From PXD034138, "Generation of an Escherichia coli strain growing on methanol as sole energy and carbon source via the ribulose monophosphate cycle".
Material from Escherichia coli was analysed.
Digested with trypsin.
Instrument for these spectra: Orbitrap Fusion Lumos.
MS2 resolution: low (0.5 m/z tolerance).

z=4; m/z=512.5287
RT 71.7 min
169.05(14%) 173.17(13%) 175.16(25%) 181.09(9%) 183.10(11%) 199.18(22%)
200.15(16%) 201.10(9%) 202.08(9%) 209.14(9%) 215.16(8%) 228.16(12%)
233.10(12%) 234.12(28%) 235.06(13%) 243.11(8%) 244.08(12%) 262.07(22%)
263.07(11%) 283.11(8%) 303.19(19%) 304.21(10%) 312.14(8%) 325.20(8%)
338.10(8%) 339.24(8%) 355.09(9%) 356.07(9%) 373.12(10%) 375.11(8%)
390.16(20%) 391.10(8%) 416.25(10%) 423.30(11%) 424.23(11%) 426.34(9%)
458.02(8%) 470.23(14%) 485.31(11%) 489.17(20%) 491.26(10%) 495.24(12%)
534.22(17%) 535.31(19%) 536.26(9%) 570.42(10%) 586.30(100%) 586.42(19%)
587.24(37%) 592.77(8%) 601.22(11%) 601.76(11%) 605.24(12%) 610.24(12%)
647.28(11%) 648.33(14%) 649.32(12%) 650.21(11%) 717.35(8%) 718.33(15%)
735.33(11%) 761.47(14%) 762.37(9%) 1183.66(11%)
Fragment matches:
- y1, 175.16
- y2, 262.07
- y3, 390.16
- y4, 489.17
- y5, 586.30
- y10²⁺, 592.77
- b2, 228.16
- b3, 356.07
- b5²⁺, 312.14
- b6, 735.33
- b10²⁺, 610.24
- y2-H2O, 244.08
- y3-NH3, 373.12
- b3-H2O, 338.10
- b5-NH3, 605.24
- b6-H2O, 717.35
- b6-NH3, 718.33
Interpretation: QVQHELKLENIEPVQSR - 99%
Modifications: none | Formula: C88H147N27O29 | Calculated mass: 2046.0858 Da | Intensity explained: 35% | Cleavages seen: 11 of 16 | Protein match: Ribosomal RNA small subunit methyltransferase G (rsmG, P0A6U7) | Location: 107-123 | Protein's organism: Escherichia coli | Residues the ladder does not order: Q1-V2, H4-E5, L8-N10, I11-E12